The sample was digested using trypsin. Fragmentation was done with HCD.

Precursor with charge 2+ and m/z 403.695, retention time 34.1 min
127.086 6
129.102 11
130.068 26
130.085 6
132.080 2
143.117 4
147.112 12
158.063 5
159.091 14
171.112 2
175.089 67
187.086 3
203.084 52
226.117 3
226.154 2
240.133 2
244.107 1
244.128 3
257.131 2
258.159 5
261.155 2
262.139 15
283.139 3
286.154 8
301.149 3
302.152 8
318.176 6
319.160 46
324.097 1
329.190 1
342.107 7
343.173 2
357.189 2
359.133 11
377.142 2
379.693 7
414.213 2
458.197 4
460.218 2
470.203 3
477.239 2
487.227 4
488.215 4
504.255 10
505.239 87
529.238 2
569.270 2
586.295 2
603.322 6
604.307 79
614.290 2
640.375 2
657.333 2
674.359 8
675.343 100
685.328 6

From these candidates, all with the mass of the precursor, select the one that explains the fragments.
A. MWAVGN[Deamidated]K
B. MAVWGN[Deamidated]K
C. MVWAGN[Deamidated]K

The answer is B.

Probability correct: 0.99
Ion assignments: 147.112 y1 +K; 262.139 y2 +N[Deamidated]; 319.160 y3 +G; 505.239 y4 +W; 604.307 y5 +V; 675.343 y6 +A; 203.084 b2 +MA; 302.152 b3 +V; 129.102 y1-H2O; 130.085 y1-NH3; 244.128 y2-H2O; 301.149 y3-H2O; 487.227 y4-H2O; 488.215 y4-NH3; 175.089 a2; 143.117 internal-AV-CO; 171.112 internal-AV; 244.107 internal-WG; 258.159 internal-VW-CO; 286.154 internal-VW; 343.173 internal-VWG; 357.189 internal-AVW; 359.133 internal-WGN[Deamidated]; 414.213 internal-AVWG; 159.091 Imm-W